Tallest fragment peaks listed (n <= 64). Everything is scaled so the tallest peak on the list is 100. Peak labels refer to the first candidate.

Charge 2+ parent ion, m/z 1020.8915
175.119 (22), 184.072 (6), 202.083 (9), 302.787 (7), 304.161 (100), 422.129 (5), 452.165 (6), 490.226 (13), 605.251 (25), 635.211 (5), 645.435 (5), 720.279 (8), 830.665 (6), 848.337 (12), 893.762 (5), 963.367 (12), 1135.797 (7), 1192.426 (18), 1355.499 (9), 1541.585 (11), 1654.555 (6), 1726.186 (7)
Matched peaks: y1 +R (175.12), y2 +E (304.16), y4 +AD (490.23), y5 +D (605.25), y6 +D (720.28), y7 +Q (848.34), y8 +D (963.37), y10 +ND (1192.43), y11 +Y (1355.50), b2 +NS (202.08), b2-18 (184.07)
Suggested sequence: NSNNAANYNDDQDDADER (prob. 0.99)
PTMs: none
Monoisotopic mass: 2039.7689 Da
Error: -0.2 ppm
Source protein: DNA replication licensing factor MCM3 (MCM3, P24279)
Location: 49-66
Measured neutral mass: 2039.768 Da

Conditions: Organism: Saccharomyces cerevisiae. The sample: medium: YPD. The protease here was trypsin. Spectra were acquired on Q Exactive HF.